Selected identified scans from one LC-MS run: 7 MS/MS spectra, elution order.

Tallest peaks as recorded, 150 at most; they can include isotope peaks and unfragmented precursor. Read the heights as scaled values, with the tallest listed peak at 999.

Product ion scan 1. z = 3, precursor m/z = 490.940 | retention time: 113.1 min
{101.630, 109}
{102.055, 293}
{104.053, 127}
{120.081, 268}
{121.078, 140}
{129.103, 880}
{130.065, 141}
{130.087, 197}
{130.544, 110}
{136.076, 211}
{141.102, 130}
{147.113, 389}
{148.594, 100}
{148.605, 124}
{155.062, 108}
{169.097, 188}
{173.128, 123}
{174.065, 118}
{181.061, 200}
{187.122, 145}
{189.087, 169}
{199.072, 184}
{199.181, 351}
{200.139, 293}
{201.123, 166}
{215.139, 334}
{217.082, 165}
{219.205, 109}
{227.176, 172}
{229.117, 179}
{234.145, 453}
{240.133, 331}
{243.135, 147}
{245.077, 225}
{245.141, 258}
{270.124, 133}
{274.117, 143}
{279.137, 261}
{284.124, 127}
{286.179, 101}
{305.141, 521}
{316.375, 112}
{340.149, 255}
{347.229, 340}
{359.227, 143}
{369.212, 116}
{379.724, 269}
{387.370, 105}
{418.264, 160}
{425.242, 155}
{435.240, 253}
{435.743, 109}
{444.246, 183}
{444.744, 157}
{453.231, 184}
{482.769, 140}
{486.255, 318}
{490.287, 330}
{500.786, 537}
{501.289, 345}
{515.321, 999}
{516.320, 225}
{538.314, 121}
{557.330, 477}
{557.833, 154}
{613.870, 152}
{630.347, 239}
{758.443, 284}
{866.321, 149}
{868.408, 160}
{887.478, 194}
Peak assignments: {"147.113": "y1", "234.145": "y2", "347.229": "y3", "418.264": "y4", "515.321": "y5", "630.347": "y6", "758.443": "y7", "379.724": "y7 2+", "887.478": "y8", "444.246": "y8 2+", "500.786": "y9 2+", "557.330": "y10 2+", "613.870": "y11 2+", "245.077": "b2", "129.103": "y1-H2O", "130.087": "y1-NH3", "201.123": "y4-NH3 2+", "435.240": "y8-H2O 2+", "340.149": "b3-H2O", "453.231": "b4-H2O", "102.055": "a1", "217.082": "a2", "141.102": "internal PA-CO", "169.097": "internal PA", "199.181": "internal LL-CO", "215.139": "internal LE-CO", "227.176": "internal LL", "229.117": "internal DL", "243.135": "internal LE", "284.124": "internal DPA", "369.212": "internal PALS", "486.255": "internal LEKD", "435.743": "y8-H2O 2+ iso1", "444.744": "y8 2+ iso1", "501.289": "y9 2+ iso1", "516.320": "y5 iso1", "557.833": "y10 2+ iso1"}
Peptide call: EDLLLEKDPALSK, probability 99%

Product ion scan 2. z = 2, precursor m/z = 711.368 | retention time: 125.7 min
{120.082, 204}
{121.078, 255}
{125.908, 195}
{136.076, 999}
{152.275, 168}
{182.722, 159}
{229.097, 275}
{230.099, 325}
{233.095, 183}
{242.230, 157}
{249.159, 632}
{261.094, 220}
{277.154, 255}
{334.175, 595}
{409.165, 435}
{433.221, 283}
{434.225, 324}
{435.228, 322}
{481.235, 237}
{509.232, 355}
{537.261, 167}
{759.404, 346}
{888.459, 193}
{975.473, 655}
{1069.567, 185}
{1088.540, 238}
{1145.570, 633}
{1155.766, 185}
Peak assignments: {"759.404": "y7", "888.459": "y8", "975.473": "y9", "1088.540": "y10", "1145.570": "y11", "277.154": "b2", "334.175": "b3", "249.159": "a2", "136.076": "imm Y"}
Peptide call: YLGLSEASPSEIR, probability 90%

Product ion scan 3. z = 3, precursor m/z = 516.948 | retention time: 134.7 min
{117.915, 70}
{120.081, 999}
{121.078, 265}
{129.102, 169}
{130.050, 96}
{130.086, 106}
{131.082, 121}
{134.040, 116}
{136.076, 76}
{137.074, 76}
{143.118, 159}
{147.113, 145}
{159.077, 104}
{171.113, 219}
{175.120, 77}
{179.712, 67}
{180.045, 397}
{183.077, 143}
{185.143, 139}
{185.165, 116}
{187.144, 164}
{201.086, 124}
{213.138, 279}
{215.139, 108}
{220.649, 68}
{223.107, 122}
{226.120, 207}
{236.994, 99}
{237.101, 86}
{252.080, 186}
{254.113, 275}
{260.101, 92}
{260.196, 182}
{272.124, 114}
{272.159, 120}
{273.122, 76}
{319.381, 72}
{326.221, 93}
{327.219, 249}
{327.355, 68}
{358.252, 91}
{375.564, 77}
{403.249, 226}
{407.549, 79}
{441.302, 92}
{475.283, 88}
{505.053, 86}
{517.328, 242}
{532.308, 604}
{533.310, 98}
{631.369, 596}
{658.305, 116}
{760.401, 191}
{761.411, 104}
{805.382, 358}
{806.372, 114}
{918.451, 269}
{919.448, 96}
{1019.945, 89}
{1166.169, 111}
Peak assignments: {"147.113": "y1", "260.196": "y2", "475.283": "y5", "532.308": "y6", "631.369": "y7", "658.305": "b6", "805.382": "b7", "918.451": "b8", "129.102": "y1-H2O", "130.086": "y1-NH3", "272.159": "internal ASL", "120.081": "imm F", "533.310": "y6 iso1", "919.448": "b8 iso1"}
Peptide call: KEDIDGFLVGGASLK, probability 99%

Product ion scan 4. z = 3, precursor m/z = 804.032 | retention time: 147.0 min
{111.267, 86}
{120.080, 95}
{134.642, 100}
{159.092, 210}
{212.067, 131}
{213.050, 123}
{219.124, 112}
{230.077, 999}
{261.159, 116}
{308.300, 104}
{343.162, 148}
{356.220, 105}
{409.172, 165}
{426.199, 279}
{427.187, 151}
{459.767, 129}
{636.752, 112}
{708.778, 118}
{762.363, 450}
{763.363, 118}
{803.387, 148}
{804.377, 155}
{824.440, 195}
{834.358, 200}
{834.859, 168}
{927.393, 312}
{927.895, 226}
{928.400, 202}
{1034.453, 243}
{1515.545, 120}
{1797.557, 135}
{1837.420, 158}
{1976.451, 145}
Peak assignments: {"762.363": "y7", "834.358": "y15 2+", "927.393": "y16 2+", "1034.453": "y18 2+", "230.077": "b2", "343.162": "b3", "212.067": "b2-H2O", "213.050": "b2-NH3", "426.199": "b4-H2O", "427.187": "b4-NH3", "159.092": "imm W", "763.363": "y7 iso1", "834.859": "y15 2+ iso1", "927.895": "y16 2+ iso1", "928.400": "y16 2+ iso2"}
Peptide call: DNLTLWTSDMQDEVGADDKEK, probability 90%

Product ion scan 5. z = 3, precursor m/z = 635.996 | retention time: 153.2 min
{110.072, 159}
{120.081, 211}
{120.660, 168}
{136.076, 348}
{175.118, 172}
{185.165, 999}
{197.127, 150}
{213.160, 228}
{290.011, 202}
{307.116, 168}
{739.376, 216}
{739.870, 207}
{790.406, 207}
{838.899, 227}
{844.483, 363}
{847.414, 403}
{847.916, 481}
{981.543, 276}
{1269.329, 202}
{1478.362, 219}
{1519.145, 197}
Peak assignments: {"175.118": "y1", "844.483": "y8", "981.543": "y9", "739.376": "y13 2+", "847.414": "y15 2+", "213.160": "b2", "838.899": "y15-NH3 2+", "185.165": "a2", "110.072": "imm H", "120.081": "imm F", "136.076": "imm Y", "847.916": "y15 2+ iso1"}
Peptide call: IVDTYGFEHLSAGDLLR, probability 90%

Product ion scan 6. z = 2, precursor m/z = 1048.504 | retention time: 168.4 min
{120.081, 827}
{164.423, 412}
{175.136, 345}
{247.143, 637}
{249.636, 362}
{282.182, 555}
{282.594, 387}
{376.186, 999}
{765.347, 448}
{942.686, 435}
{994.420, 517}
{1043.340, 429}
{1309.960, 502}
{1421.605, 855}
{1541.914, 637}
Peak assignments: {"765.347": "y6", "994.420": "y8", "1421.605": "y12", "247.143": "b2", "376.186": "b3", "120.081": "imm F"}
Peptide call: VFEVSLADLQNDEDQAFR, probability 90%

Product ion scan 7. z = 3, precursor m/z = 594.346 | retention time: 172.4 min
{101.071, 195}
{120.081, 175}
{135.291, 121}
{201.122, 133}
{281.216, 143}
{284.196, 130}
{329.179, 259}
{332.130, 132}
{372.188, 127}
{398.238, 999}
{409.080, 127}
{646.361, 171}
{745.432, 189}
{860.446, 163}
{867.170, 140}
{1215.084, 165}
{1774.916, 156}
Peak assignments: {"398.238": "y4", "646.361": "y6", "745.432": "y7", "860.446": "y8", "201.122": "b2", "329.179": "b3", "284.196": "internal IIG", "101.071": "imm Q", "120.081": "imm F"}
Peptide call: ISQIIGPVLDVTFPPGK, probability 90%

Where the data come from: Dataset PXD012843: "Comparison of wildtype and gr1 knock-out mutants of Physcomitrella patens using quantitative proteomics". The sample was sourced from Physcomitrium patens. 15N metabolic labelling of protonema, mill homogenisation, SDS extraction, FASP tryptic digestion; nanoLC C18 50 cm gradient on Q Exactive Plus, positive mode, top-12 HCD data-dependent acquisition. The sample: material: protonema; treatment: low light; mixed genotypes: wild type background (plastid roGFP2 sensor line) and gr1 knockout. Digested with trypsin. Dissociation method: HCD.